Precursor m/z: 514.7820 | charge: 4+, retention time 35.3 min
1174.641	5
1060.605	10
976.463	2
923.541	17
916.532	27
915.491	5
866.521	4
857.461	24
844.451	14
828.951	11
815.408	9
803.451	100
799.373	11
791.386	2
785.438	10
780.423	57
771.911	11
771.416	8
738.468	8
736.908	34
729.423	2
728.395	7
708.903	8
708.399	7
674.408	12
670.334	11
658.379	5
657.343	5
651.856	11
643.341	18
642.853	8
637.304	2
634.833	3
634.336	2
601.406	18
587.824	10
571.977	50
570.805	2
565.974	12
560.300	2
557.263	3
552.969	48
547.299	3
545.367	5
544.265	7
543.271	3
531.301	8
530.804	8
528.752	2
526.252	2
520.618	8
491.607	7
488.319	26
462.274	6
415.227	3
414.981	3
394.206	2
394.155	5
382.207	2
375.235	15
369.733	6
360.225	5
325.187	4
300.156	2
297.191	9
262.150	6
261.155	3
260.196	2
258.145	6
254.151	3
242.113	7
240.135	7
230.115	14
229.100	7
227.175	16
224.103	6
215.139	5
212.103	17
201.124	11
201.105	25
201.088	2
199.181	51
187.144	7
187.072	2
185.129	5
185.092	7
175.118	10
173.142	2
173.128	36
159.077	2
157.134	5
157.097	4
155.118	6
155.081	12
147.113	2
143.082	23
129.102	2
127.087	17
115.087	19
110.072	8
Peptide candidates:
- AASLGPSGLQNHGQHLILSR - 99%
Chemical formula: C88H146N30O27
Calculated mass: 2055.0974 Da
Precursor mass error: +0.7 ppm
Bonds covered: 18 of 19
Species: Homo sapiens
Neutral mass: 2055.099 Da
Order not fixed by the main ion series: none
Labelled peaks: 780.42 (y14^2+); 199.18 (LI-CO internal); 571.98 (y16^3+); 552.97 (y15^3+); 173.13 (SL-CO internal); 736.91 (y13^2+); 488.32 (y4); 857.46 (y16^2+); 143.08 (b2); 115.09 (a2); 601.41 (y5); 643.34 (y11-NH3^2+); 212.10 (b3-H2O); 127.09 (GP-CO internal); 923.54 (y8); 227.18 (LI internal); 375.24 (y3); 230.12 (b3); 155.08 (GP internal); 651.86 (y11^2+); 201.12 (SL internal); 828.95 (y15^2+); 771.91 (y14-NH3^2+); 587.82 (y10^2+); 1060.61 (y9); 175.12 (y1); 738.47 (y6); 642.85 (y11-H2O^2+); 531.30 (y9^2+ M+1); 708.90 (y12^2+ M+1); 530.80 (y9^2+); 110.07 (H immonium); 520.62 (y14^3+); 771.42 (y14-H2O^2+); 728.40 (y13-NH3^2+); 240.14 (SLG-H2O internal); 242.11 (GPS internal); 185.09 (PS internal); 708.40 (y12^2+); 491.61 (y13^3+); 224.10 (GPS-H2O internal); 369.73 (y6^2+); 462.27 (y8^2+); 262.15 (y2); 258.15 (SLG internal); 1174.64 (y10); 866.52 (y7); 157.10 (PS-CO internal); 325.19 (b4-H2O); 159.08 (AS internal); 382.21 (b5-H2O)

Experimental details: Source species: Homo sapiens. Fragmentation method: HCD.